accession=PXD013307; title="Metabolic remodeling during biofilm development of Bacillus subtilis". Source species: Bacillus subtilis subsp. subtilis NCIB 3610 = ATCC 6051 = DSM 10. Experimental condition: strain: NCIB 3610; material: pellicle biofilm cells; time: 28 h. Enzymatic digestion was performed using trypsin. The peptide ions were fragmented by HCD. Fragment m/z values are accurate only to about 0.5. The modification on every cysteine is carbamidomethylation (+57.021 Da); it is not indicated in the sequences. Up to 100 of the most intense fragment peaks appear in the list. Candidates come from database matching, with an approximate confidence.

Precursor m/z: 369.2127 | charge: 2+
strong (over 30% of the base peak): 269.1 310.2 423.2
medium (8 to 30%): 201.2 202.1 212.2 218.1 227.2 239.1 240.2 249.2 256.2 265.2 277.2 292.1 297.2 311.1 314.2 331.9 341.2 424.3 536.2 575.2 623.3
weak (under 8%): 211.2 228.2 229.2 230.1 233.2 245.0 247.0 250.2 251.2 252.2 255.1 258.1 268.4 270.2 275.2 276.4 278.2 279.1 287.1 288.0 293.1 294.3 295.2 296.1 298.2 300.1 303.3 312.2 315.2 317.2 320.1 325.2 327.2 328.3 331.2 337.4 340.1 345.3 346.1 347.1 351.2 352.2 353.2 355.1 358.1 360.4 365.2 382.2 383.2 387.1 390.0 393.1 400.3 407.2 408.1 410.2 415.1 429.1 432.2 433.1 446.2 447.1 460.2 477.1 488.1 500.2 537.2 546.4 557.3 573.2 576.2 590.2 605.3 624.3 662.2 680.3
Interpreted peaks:
y2	310.2
y3	423.2
y4	536.2
y4(2+)	269.1
y5	623.3
y6	680.3
y2-H2O	292.1
b4-H2O	297.2
b5-H2O	410.2
y3 M+1	424.3
y4 M+1	537.2
y5 M+1	624.3
Top candidate: GGSIIYK, 0.98
Modifications: none | Calculated mass: 736.4119 Da | Share of listed intensity explained: 46% | Backbone bonds with an ion: 5 of 6 | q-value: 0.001